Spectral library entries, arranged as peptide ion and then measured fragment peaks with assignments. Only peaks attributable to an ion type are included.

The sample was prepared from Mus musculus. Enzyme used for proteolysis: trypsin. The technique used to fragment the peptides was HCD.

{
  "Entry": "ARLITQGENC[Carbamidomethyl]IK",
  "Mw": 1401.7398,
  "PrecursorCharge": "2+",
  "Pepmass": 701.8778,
  "mz": [129.102,130.086,133.043,147.113,211.119,228.146,260.197,275.081,324.203,420.227,426.319,435.246,454.314,492.267,534.271,555.361,572.282,683.420,692.873,693.365,720.335,740.442,841.490,869.484,949.440,983.527,1062.523,1115.563,1143.558,1175.608,1228.648,1256.641],
  "abundance": [65,51,58,100,29,17,35,12,18,24,12,12,48,15,21,24,54,45,16,35,22,19,16,81,34,83,11,50,89,13,61,44],
  "ion": ["y1-H2O","y1-NH3","imm(C(cam))","y1","b2-NH3","b2","y2","internal NC[Carbamidomethyl]","b3-NH3","y3","a4","b8++","b4","b9++","y4","b5","b10++","b6","parent-H2O++","parent-NH3++","y6","b7","a8","b8","y8","b9","y9","a10","b10","y10","a11","b11"]
}
Confidence in the match: 0.99

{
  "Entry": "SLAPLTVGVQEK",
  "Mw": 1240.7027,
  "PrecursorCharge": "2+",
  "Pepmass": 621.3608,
  "mz": [101.071,102.055,129.102,130.086,141.102,147.112,169.097,173.128,183.149,201.123,211.143,258.144,272.160,276.154,294.180,312.191,386.202,387.186,404.213,476.775,485.780,503.281,560.302,659.370,760.417,873.501,970.553,1041.590],
  "abundance": [12,14,25,14,10,22,11,87,44,100,25,8,15,9,8,13,6,8,9,20,40,6,42,30,90,37,72,19],
  "ion": ["imm(Q)","imm(E)","y1-H2O","y1-NH3","internal AP-CO","y1","internal AP","a2","internal PL-CO","b2","internal PL","y2-H2O","b3","y2","internal PLT-H2O","internal PLT","y3-H2O","y3-NH3","y3","y9-H2O++","y9++","y4","y5","y6","y7","y8","y9","y10"]
}
Confidence in the match: 0.99

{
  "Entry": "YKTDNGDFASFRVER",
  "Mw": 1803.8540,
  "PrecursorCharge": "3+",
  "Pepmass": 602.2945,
  "mz": [120.081,136.076,175.119,275.139,292.165,393.213,506.272,547.937,592.296,596.621,640.804,649.317,698.319,706.830,748.349,748.848,757.354,776.405,821.402,847.442,994.513],
  "abundance": [8,31,17,5,14,3,34,13,8,5,4,40,3,25,11,12,100,6,5,6,4],
  "ion": ["imm(F)","imm(Y)","y1","b2-NH3","b2","b3","y8++","y14+++","y10++","parent-NH3+++","y11-NH3++","y11++","y12-NH3++","y12++","y13-H2O++","y13-NH3++","y13++","y6-NH3","y14++","y7-NH3","y8-NH3"]
}
Confidence in the match: 0.99

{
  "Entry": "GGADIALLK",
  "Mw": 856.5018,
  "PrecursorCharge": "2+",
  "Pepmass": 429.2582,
  "mz": [115.050,129.102,130.086,147.113,186.087,244.093,260.197,298.213,300.155,301.114,373.281,413.240,444.318,557.402,672.429,743.467],
  "abundance": [56,41,31,64,37,12,48,17,55,25,26,25,57,49,100,24],
  "ion": ["b2","y1-H2O","y1-NH3","y1","b3","internal GAD","y2","internal IAL","internal ADI","b4","y3","internal DIAL","y4","y5","y6","y7"]
}
Confidence in the match: 0.99

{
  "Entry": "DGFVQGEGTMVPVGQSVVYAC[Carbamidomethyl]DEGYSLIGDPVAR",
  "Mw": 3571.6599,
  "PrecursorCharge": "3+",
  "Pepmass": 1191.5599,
  "mz": [120.081,175.119,246.156,320.124,382.208,442.277,614.325,727.410,733.315,840.493,891.383,927.526,1004.413,1022.424,1103.481,1121.492,1147.610,1276.651,1391.677,1551.712,1552.713,1622.750,1785.814,1786.814],
  "abundance": [15,13,12,22,17,100,51,25,9,10,9,30,12,10,12,25,17,10,10,14,14,14,13,16],
  "ion": ["imm(F)","y1","y2","b3","internal PVGQ","y4","y6","y7","b7","y8","b9","y9","b10-H2O","b10","b11-H2O","b11","y11","y12","y13","y14","y14 iso1","y15","y16","y16 iso1"]
}
Confidence in the match: 0.99

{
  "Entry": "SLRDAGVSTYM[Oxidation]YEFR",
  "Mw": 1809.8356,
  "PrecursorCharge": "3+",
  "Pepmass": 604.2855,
  "mz": [136.076,173.129,175.119,322.188,451.230,600.311,614.294,671.384,697.331,699.379,761.330,768.401,786.411,859.464,860.396,869.449,887.459,924.393,961.442,1048.475],
  "abundance": [100,8,24,25,11,51,46,32,36,33,31,14,12,11,24,17,15,14,10,8],
  "ion": ["imm(Y)","a2","y1","y2","y3","b6","y4","a7","y5-CH4SO","b7","y5","b8-H2O","b8","a9","y6-CH4SO","b9-H2O","b9","y6","y7-CH4SO","y8-CH4SO"]
}
Confidence in the match: 0.99